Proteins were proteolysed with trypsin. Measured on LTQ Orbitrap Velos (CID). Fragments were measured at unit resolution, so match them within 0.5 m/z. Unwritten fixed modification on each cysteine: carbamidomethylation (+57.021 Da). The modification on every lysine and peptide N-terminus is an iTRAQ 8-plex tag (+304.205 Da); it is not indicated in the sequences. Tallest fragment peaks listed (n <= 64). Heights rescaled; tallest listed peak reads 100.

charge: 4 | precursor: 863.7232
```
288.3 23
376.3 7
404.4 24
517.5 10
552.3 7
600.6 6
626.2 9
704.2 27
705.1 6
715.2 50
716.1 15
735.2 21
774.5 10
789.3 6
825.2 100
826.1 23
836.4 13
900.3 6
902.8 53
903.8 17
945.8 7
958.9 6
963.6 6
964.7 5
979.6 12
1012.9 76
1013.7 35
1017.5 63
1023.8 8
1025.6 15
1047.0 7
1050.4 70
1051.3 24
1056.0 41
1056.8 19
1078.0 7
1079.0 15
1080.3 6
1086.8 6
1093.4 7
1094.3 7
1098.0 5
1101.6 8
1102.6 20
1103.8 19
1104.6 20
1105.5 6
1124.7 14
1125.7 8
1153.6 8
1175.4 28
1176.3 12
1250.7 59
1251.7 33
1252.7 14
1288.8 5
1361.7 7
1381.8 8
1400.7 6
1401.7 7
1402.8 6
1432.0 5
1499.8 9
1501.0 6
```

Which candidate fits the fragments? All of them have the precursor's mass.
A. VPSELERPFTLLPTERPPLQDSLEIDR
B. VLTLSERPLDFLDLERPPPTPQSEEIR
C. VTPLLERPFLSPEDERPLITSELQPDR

The answer is B, VLTLSERPLDFLDLERPPPTPQSEEIR.

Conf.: 99%
Fragment ions: 288.3 y2+ | 1153.6 y10+ | 1250.7 y11+ | 626.2 y11++ | 704.2 y12++ | 825.2 y14++ | 1175.4 y20++ | 979.6 y25+++ | 404.4 b1+ | 517.5 b2+ | 715.2 b10++ | 902.8 b13++ | 1023.8 b15++ | 1101.6 b16++ | 1056.0 b25+++ | 600.6 b3-H2O+ | 1086.8 b7-NH3+ | 1288.8 b20-H2O++ | 376.3 a1+ | 1012.9 y17++ or b24+++ | 1251.7 y11+ M+1